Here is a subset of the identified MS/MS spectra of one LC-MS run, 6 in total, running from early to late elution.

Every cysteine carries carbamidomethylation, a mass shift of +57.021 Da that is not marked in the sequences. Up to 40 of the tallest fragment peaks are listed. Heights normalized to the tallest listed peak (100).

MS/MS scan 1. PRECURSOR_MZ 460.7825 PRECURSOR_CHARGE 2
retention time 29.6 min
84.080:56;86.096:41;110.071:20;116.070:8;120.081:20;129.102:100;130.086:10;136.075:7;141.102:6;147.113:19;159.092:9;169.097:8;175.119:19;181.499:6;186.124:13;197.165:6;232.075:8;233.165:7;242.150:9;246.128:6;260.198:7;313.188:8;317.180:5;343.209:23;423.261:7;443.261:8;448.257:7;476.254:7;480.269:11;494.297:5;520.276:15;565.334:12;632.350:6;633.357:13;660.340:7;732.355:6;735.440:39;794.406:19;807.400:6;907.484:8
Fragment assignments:
| m/z | ion |
|---|---|
| 147.113 | y1 |
| 260.198 | y2 |
| 423.261 | y3 |
| 494.297 | y4 |
| 565.334 | y5 |
| 735.440 | y7 |
| 186.124 | b2 |
| 129.102 | y1-H2O |
| 130.086 | y1-NH3 |
| 169.097 | b2-NH3 |
| 242.150 | internal GLA |
| 313.188 | internal GLAA |
| 84.080 | immonium K-NH3 |
| 86.096 | immonium L/I |
| 136.075 | immonium Y |
Peptide matches:
1) GKGLAAYLK, 0.99
Protein: U2 small nuclear ribonucleoprotein family protein, putative (TGME49_205010, S8F8W2)
Species: Toxoplasma gondii
Measured neutral mass: 919.550 Da
Another precursor seems to contribute: KIACIGAWHPAR [z=3] - y1 175.119, y3 343.209, y4 480.269, y7 794.406, y8 907.484

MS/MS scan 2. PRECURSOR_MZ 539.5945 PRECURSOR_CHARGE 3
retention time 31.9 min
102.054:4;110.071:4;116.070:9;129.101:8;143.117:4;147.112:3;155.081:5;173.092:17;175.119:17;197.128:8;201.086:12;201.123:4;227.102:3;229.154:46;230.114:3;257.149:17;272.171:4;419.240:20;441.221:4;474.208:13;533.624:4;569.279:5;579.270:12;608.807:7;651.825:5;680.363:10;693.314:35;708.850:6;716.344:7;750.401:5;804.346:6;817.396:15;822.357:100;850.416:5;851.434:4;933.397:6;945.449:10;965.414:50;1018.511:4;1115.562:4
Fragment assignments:
| m/z | ion |
|---|---|
| 175.119 | y1 |
| 441.221 | y3 |
| 569.279 | y4 |
| 716.344 | y5 |
| 817.396 | y6 |
| 945.449 | y7 |
| 1115.562 | y9 |
| 608.807 | y10²⁺ |
| 708.850 | y12²⁺ |
| 201.086 | b2 |
| 173.092 | a2 |
| 102.054 | immonium E |
| 110.071 | immonium H |
Peptide matches:
1) AEAETGLQTFQHER, 0.99
Protein: SCP family extracellular subfamily protein (TGME49_239890, A0A125YJB6)
Species: Toxoplasma gondii
Measured neutral mass: 1615.762 Da

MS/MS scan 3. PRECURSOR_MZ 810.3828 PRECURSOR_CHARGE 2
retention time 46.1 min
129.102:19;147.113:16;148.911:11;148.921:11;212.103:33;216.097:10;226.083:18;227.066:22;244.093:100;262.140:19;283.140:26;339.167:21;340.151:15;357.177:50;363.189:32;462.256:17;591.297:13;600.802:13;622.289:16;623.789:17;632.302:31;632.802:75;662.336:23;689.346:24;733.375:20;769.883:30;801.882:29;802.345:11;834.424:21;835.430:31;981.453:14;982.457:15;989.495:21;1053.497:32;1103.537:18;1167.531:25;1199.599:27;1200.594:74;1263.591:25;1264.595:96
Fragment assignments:
| m/z | ion |
|---|---|
| 147.113 | y1 |
| 262.140 | y2 |
| 363.189 | y3 |
| 462.256 | y4 |
| 591.297 | y5 |
| 662.336 | y6 |
| 733.375 | y7 |
| 834.424 | y8 |
| 981.453 | y9 |
| 1263.591 | y12 |
| 632.302 | y12²⁺ |
| 244.093 | b2 |
| 357.177 | b3 |
| 129.102 | y1-H2O |
| 1199.599 | y12-CH4SO |
| 623.789 | y12-NH3²⁺ |
| 226.083 | b2-H2O |
| 227.066 | b2-NH3 |
| 339.167 | b3-H2O |
| 340.151 | b3-NH3 |
| 622.289 | b6-NH3 |
| 216.097 | a2 |
| 801.882 | p-NH3²⁺ |
| 212.103 | internal PN |
| 283.140 | internal PNA |
| 982.457 | y9 isotope |
Peptide matches:
1) QDLPNAM(ox)TAAEVTDK, 0.99
Protein: ADP ribosylation factor ARF1 (ARF1, S8GTP2)
Species: Toxoplasma gondii
Measured neutral mass: 1618.751 Da

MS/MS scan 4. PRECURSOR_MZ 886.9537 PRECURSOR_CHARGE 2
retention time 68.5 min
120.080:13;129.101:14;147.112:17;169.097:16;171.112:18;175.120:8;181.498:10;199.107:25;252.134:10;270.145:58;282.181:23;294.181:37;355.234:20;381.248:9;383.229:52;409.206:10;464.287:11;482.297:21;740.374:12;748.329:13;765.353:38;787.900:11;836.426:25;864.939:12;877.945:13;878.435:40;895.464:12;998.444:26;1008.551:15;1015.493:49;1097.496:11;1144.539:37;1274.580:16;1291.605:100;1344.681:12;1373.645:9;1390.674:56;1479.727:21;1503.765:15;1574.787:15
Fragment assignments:
| m/z | ion |
|---|---|
| 147.112 | y1 |
| 294.181 | y2 |
| 409.206 | y3 |
| 765.353 | y6 |
| 878.435 | y7 |
| 1015.493 | y8 |
| 1144.539 | y9 |
| 1291.605 | y10 |
| 1390.674 | y11 |
| 1503.765 | y12 |
| 1574.787 | y13 |
| 787.900 | y13²⁺ |
| 836.426 | y14²⁺ |
| 199.107 | b2 |
| 270.145 | b3 |
| 383.229 | b4 |
| 482.297 | b5 |
| 895.464 | b8 |
| 1008.551 | b9 |
| 1479.727 | b13 |
| 129.101 | y1-H2O |
| 748.329 | y6-NH3 |
| 1274.580 | y10-NH3 |
| 1373.645 | y11-NH3 |
| 252.134 | b3-H2O |
| 464.287 | b5-H2O |
| 171.112 | a2 |
| 355.234 | a4 |
| 877.945 | p-H2O²⁺ |
| 169.097 | internal PA |
| 282.181 | internal PAL |
| 381.248 | internal PALV |
| 120.080 | immonium F |
Peptide matches:
1) TPALVFEHINNQDFK, 0.99
Protein: non-specific serine/threonine protein kinase (TGME49_263070, S8GMD6)
Species: Toxoplasma gondii
Measured neutral mass: 1771.893 Da

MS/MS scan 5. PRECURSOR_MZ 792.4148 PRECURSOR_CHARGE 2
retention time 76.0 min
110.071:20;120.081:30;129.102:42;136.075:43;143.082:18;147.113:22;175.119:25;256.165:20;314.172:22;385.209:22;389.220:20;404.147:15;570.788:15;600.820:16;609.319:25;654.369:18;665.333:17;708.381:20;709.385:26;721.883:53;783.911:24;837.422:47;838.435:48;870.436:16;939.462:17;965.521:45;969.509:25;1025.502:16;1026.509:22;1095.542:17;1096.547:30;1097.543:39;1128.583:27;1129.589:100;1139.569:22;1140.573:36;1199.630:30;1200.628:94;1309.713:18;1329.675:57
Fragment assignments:
| m/z | ion |
|---|---|
| 175.119 | y1 |
| 609.319 | y4 |
| 708.381 | y5 |
| 837.422 | y6 |
| 965.521 | y7 |
| 1128.583 | y8 |
| 1199.630 | y9 |
| 143.082 | b2 |
| 256.165 | b3 |
| 385.209 | b4 |
| 314.172 | internal ALE |
| 120.081 | immonium F |
| 136.075 | immonium Y |
Peptide matches:
1) AALEAYKEVWTFR, 0.99
Protein: Formin FRM1 (FRM1, S8F5G6)
Species: Toxoplasma gondii
Measured neutral mass: 1582.815 Da

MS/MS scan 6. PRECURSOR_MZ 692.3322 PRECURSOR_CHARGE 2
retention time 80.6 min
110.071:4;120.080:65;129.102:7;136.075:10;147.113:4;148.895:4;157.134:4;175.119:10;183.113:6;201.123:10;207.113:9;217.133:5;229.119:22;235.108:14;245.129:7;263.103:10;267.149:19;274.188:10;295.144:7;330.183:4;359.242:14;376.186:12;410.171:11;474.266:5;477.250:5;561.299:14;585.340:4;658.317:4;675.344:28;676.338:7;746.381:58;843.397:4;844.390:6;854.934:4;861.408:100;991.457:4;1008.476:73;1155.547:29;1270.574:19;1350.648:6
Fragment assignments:
| m/z | ion |
|---|---|
| 175.119 | y1 |
| 359.242 | y3 |
| 474.266 | y4 |
| 561.299 | y5 |
| 675.344 | y6 |
| 746.381 | y7 |
| 861.408 | y8 |
| 1008.476 | y9 |
| 1155.547 | y10 |
| 1270.574 | y11 |
| 229.119 | b2 |
| 376.186 | b3 |
| 658.317 | y6-NH3 |
| 843.397 | y8-H2O |
| 991.457 | y9-NH3 |
| 201.123 | a2 |
| 235.108 | internal DF-CO |
| 263.103 | internal DF |
| 267.149 | internal FF-CO |
| 295.144 | internal FF |
| 410.171 | internal DFF |
| 120.080 | immonium F |
Peptide matches:
1) LDFFDANSDLAR, 0.99
Protein: Acyl-CoA:cholesterol acyltransferase alpha ACAT1-alpha (ACAT1A, S8F524)
Species: Toxoplasma gondii
Measured neutral mass: 1382.650 Da

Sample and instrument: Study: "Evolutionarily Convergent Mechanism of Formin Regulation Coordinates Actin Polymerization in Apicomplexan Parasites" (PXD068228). The sample analysed here came from Toxoplasma gondii ME49. The study asks how formin 1 (FRM1) in Toxoplasma gondii is positioned at the parasite apex and regulated during the switch from intracellular replication to motility. Proteins bound to beads, likely co-purifying with FRM1, were identified by mass spectrometry; this revealed a complex with a protein methyltransferase. Recorded for this sample: strain: ME49; extract: in-gel tryptic digest. enzyme=trypsin. What were the spectra measured on? Orbitrap Eclipse.